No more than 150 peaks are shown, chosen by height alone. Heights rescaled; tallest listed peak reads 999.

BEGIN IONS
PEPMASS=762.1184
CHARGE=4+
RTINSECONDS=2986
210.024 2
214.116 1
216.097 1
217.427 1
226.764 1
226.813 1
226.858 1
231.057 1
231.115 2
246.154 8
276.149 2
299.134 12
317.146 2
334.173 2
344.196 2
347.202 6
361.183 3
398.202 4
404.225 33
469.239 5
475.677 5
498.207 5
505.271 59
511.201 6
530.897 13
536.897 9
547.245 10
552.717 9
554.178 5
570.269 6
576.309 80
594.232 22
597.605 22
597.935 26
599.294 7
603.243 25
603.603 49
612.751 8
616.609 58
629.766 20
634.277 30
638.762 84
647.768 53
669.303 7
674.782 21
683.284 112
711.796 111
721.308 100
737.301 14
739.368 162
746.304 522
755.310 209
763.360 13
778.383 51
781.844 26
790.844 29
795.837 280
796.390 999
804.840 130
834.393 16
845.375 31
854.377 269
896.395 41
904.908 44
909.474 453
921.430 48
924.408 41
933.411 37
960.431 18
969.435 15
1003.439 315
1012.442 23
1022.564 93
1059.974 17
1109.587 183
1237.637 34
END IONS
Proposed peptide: DDEGHGTHTATTAAGSVVTGASLLGYATGTAR 0.99
Mods: none
Monoisotopic mass: 3044.4435 Da
Intensity explained: 88%
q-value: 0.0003
Fragment matches:
y(2) 246.154
y(3) 347.202
y(4) 404.225
y(5) 505.271
y(6) 576.309
y(7) 739.368
y(8) 796.390
y(9) 909.474
y(10) 1022.564
y(11) 1109.587
y(13) 1237.637
b(2) 231.057
b(5) 554.178
b(9)^2 475.677
b(10)^2 511.201
b(13)^2 647.768
b(14)^2 683.284
b(15)^2 711.796
b(16)^2 755.310
b(17)^2 804.840
b(17)^3 536.897
b(18)^2 854.377
b(19)^2 904.908
b(19)^3 603.603
b(20)^2 933.411
b(22)^2 1012.442
y(7)-H2O^2 361.183
y(8)-H2O 778.383
b(11)-H2O^2 552.717
b(12)-H2O^2 603.243
b(13)-H2O^2 638.762
b(16)-H2O^2 746.304
b(17)-H2O^2 795.837
b(18)-H2O^2 845.375
b(20)-H2O^2 924.408
b(22)-H2O^2 1003.439
b(23)-H2O^2 1059.974
int(AGS) 216.097
int(TGAS) 317.146
int(LGY) 334.173

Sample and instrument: The protease here was trypsin. The instrument used was Q Exactive.